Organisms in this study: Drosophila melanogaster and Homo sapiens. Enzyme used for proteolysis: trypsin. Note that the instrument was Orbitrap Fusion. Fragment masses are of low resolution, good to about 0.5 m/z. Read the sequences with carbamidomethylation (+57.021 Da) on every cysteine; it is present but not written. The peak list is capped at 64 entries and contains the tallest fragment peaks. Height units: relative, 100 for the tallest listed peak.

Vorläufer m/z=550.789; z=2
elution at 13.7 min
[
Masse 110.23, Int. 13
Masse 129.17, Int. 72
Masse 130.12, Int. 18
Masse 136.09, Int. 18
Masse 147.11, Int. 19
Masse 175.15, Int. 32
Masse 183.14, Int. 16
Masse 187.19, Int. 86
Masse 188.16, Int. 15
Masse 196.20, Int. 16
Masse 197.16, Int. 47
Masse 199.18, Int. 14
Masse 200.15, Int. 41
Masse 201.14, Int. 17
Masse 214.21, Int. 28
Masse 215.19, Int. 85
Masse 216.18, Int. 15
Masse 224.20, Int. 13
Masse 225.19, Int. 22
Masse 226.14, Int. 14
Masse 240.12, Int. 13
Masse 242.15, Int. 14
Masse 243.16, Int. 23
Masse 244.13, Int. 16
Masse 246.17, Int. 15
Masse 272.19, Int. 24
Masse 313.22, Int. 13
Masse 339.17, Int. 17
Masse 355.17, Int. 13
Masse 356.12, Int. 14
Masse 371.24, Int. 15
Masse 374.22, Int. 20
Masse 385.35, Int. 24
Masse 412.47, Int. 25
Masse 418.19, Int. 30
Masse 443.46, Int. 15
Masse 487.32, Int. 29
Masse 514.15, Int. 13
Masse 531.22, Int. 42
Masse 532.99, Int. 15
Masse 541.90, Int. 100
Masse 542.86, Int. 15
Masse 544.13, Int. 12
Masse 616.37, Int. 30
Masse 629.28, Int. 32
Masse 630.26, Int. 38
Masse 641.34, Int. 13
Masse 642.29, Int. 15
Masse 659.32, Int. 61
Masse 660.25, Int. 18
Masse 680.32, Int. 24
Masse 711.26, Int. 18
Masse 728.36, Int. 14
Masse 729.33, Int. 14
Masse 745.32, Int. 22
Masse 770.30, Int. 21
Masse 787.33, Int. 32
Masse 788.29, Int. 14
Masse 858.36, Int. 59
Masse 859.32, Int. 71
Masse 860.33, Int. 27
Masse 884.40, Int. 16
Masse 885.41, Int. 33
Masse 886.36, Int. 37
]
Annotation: 175.15 is y1 +R, 246.17 is y2 +A, 374.22 is y3 +Q, 487.32 is y4 +L, 616.37 is y5 +E, 745.32 is y6 +E, 859.32 is y7 +N, 242.15 is b2 +QL, 356.12 is b3 +N, 728.36 is y6-NH3, 224.20 is b2-H2O, 225.19 is b2-NH3, 339.17 is b3-NH3, 214.21 is a2, 541.90 is parent-H2O++, 860.33 is y7 iso1
Potential peptides:
1) QLNEELQAR [toss-up, 55%]
2) ELAQQLNER [toss-up, 45%]
The evidence is split between these peptides.
Precursor neutral mass: 1099.563 Da